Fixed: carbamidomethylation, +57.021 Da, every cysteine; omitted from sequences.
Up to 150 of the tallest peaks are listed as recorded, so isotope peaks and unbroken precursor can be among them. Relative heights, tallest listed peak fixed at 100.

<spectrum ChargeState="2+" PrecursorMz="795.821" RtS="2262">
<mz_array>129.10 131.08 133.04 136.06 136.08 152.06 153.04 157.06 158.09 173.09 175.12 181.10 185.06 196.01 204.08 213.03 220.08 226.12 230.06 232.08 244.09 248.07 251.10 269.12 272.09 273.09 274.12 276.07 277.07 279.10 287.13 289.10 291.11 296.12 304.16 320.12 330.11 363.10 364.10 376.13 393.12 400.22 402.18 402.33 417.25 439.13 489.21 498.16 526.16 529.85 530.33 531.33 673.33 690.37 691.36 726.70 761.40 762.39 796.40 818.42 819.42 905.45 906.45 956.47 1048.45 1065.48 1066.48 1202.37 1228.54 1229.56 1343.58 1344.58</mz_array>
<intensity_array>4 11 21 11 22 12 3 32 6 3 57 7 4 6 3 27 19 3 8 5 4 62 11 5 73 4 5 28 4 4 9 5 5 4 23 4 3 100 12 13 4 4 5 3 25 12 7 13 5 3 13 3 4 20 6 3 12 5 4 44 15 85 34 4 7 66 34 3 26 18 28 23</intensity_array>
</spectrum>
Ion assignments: 175.12 = y1, 304.16 = y2, 417.25 = y3, 530.33 = y4, 761.40 = y6, 818.42 = y7, 905.45 = y8, 1065.48 = y9, 1228.54 = y10, 1343.58 = y11, 248.07 = b2, 363.10 = b3, 526.16 = b4, 158.09 = y1-NH3, 287.13 = y2-NH3, 400.22 = y3-NH3, 673.33 = y5-NH3, 1048.45 = y9-NH3, 230.06 = b2-H2O, 220.08 = a2, 498.16 = a4, 232.08 = int AC, 251.10 = int DY-CO, 274.12 = int CI, 276.07 = int CD, 279.10 = int DY, 289.10 = int GAC, 376.13 = int CSGA, 402.18 = int GACI, 439.13 = int CDY, 133.04 = imm. C(cam), 136.08 = imm. Y, 277.07 = int CD M+1, 364.10 = b3 M+1, 531.33 = y4 M+1, 762.39 = y6 M+1, 819.42 = y7 M+1, 906.45 = y8 M+1, 1066.48 = y9 M+1, 1229.56 = y10 M+1, 1344.58 = y11 M+1
Candidates, best first:
1. SCDYCSGACIIER, probability 99%
Elemental formula: C62H99N19O24S3
Intensity explained: 76%
Cleavages seen: 10 of 12
Residues whose order the peaks leave open: S1-C2, A8-C9

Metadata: The study's record names Lodderomyces parapsilosis and Planoprotostelium fungivorum. The sample: material: amoeba trophozoite cytoplasmic granules; medium: 2 mM phosphate buffer with Candida parapsilosis as food; extract: 2% acetic acid extract of membrane pellet, 10 kDa concentrated. Peptides were generated by digestion with trypsin. The experiment used Q Exactive HF as its mass spectrometer.